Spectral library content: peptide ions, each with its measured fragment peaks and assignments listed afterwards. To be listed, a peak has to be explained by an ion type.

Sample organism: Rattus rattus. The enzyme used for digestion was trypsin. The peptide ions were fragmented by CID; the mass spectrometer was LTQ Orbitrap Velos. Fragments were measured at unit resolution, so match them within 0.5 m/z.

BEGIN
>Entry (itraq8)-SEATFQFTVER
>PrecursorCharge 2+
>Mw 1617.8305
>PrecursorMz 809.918
mz, relative abundance, assignment
392.33, 16, b1
493.41, 13, a2
503.26, 13, b2-H2O
504.30, 15, y4
521.26, 47, b2
592.32, 34, b3
651.38, 24, y5
675.45, 27, b4-H2O
693.43, 17, b4
762.49, 17, y6-NH3
779.46, 41, y6
780.50, 12, y6 isotope
840.59, 18, b5
926.54, 39, y7
927.52, 13, y7 isotope
951.58, 22, b6-NH3
968.55, 37, b6
969.62, 13, b6 isotope
1027.57, 59, y8
1028.56, 23, y8 isotope
1098.60, 100, y9
1099.55, 35, y9 isotope
1115.60, 19, b7
1227.61, 57, y10
1228.56, 23, y10 isotope
END
Chance of being right: 0.99

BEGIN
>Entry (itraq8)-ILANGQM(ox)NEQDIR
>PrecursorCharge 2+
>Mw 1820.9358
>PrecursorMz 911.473
mz, relative abundance, assignment
288.22, 66, y2
390.36, 14, a1
418.36, 100, b1
419.37, 11, b1 isotope
531.38, 67, b2 or y4
602.47, 47, b3
603.50, 9, b3 isotope
716.54, 29, b4
717.51, 13, b4 isotope
774.48, 14, y6
1106.62, 19, y9
1107.55, 12, y9 isotope
1220.55, 35, y10
1221.59, 19, y10 isotope
1387.69, 18, y12-NH3
1404.66, 69, y12
1405.63, 47, y12 isotope
1517.71, 57, b11-NH3
1518.73, 39, b11-NH3 isotope
1534.74, 55, b11
1535.74, 34, b11 isotope
END
Chance of being right: 0.99

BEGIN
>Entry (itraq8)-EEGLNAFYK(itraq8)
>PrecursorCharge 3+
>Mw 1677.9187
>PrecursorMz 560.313
mz, relative abundance, assignment
307.74, 10, y2^2+
451.35, 49, y1
459.72, 60, b6^2+
473.91, 6, y5^2+
533.11, 31, b7^2+
535.46, 18, a2
592.45, 3, a3
614.44, 100, y2
615.46, 6, y2 isotope
733.47, 9, b4
761.51, 21, y3
832.56, 4, y4
847.50, 8, b5
918.52, 45, b6
919.58, 3, b6 isotope
1065.56, 17, b7
END
Chance of being right: 0.99